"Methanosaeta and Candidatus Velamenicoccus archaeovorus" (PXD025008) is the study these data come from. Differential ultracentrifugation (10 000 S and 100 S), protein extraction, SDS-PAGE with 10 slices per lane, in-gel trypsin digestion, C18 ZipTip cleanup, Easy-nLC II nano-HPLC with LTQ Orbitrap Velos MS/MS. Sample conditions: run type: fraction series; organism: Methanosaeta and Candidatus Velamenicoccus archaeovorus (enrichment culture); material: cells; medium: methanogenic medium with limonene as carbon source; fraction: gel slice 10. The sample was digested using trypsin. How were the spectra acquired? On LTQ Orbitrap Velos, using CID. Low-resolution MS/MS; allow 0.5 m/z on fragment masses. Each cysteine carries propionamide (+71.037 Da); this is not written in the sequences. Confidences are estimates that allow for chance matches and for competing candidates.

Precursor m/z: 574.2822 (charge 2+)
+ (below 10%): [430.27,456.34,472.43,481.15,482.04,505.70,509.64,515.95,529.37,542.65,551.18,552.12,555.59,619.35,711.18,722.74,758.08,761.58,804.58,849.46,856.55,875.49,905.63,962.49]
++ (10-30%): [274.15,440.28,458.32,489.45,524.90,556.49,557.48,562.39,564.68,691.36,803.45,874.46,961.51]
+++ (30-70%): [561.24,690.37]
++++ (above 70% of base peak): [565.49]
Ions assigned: 274.15: y2 +VR, 561.24: y5 +GDD, 690.37: y6 +E, 803.45: y7 +I, 961.51: y9 +GT, 524.90: y10(2+) +S, 458.32: b5, 874.46: b9, 515.95: y10-H2O(2+), 440.28: b5-H2O, 856.55: b9-H2O, 430.27: a5, 565.49: prec-H2O(2+), 562.39: y5 iso1, 691.36: y6 iso1, 804.58: y7 iso1, 875.49: b9 iso1, 962.49: y9 iso1
Putative peptide: VSGTIEGDDVR - high, 99%
Share of listed intensity explained: 66% | Bond coverage: 6 of 10